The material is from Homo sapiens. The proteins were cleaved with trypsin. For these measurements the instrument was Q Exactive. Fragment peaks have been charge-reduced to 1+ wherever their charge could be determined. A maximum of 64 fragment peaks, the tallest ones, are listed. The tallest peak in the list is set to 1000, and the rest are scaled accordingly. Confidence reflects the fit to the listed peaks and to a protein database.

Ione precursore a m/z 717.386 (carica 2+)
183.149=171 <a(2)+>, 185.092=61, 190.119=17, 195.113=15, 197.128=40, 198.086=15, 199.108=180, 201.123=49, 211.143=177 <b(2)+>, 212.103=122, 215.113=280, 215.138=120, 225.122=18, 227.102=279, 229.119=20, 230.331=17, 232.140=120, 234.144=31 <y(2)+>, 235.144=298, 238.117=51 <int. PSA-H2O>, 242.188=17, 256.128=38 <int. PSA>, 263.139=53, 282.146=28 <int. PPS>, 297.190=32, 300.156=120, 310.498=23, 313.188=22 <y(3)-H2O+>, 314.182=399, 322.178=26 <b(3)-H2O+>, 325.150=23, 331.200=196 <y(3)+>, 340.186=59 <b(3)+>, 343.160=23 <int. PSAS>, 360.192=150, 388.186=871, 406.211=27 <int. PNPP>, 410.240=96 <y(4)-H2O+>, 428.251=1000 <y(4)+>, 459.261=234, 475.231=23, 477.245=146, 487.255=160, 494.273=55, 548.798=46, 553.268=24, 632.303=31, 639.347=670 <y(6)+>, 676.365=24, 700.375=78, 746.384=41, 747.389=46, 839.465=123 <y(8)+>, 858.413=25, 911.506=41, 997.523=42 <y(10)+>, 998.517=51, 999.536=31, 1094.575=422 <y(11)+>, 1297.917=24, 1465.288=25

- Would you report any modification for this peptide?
  No modification to report.

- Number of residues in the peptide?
  Residue count: 14.

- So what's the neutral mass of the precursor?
  With 1.00728 as the proton mass, (m/z − 1.00728) × 2 = 1432.757 Da.

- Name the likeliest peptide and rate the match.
  LPEPSASLPNPPSK, very high, 99%

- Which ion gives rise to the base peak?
  The signal at m/z 428.251 corresponds to y(4)+, namely the last 4 residues (PPSK), charge 1+.

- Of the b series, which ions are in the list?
  b2 and b3.

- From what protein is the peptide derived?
  Ribonuclease H2 subunit B (RNASEH2B, Q5TBB1), residues 234 to 247.